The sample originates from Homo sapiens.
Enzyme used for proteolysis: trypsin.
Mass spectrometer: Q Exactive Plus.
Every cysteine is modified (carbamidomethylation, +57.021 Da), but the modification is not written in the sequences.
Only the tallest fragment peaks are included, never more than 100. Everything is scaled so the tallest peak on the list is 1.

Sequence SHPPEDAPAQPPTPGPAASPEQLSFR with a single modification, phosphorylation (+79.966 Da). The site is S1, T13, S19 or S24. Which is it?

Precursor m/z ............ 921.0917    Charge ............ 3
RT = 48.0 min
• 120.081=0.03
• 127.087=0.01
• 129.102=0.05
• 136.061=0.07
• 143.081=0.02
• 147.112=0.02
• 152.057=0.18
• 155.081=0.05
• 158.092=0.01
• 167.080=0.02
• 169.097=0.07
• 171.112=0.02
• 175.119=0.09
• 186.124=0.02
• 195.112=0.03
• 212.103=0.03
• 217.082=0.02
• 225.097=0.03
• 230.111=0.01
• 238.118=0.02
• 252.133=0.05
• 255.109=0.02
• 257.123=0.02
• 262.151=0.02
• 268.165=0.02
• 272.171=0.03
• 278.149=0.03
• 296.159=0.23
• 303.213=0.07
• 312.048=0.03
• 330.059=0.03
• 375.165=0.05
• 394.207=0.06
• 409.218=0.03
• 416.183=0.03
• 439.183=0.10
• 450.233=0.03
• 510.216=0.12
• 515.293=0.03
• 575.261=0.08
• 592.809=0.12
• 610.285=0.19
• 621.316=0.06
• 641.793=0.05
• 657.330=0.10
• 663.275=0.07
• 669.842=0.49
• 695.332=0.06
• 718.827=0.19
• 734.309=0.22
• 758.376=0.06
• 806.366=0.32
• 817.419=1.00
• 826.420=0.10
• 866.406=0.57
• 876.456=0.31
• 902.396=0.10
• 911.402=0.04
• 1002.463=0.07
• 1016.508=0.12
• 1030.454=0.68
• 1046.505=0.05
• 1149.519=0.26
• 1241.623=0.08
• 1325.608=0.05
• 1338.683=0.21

Modification at S19 explains y3 at 409.218 and y7 at 876.456; modification at S24 does not. A fit to y11^2 at 641.793, y13^2 at 718.827 and b13 at 1325.608 is obtained with S19 and not with T13. The observation of b7 at 734.309, y16^2 at 866.406 and b10 at 1030.454 is consistent with S19 and inconsistent with S1. The site is S19, that is, SHPPEDAPAQPPTPGPAAS[+79.9663]PEQLSFR.

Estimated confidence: 0.99
Assignments: y1 (175.119), y3 (409.218), y7 (876.456), y11^2 (641.793), y13^2 (718.827), y16^2 (866.406), b2 (225.097), b6 (663.275), b7 (734.309), b8^2 (416.183), b9 (902.396), b10 (1030.454), b13 (1325.608), y1-NH3 (158.092), y9-H3PO4 (1016.508), y11-H3PO4^2 (592.809), y12-H3PO4 (1241.623), y12-H3PO4^2 (621.316), y13-H3PO4 (1338.683), y13-H3PO4^2 (669.842), y16-H3PO4^2 (817.419), a10 (1002.463), int. PG-CO (127.087), int. AA (143.081), int. PG (155.081), int. AP (169.097), int. PP (195.112), int. PGP (252.133), int. PPT-H2O (278.149), int. PPT (296.159), int. PAQP (394.207), int. PPED (439.183), int. PPTPG (450.233), int. PPEDA (510.216), immonium F (120.081)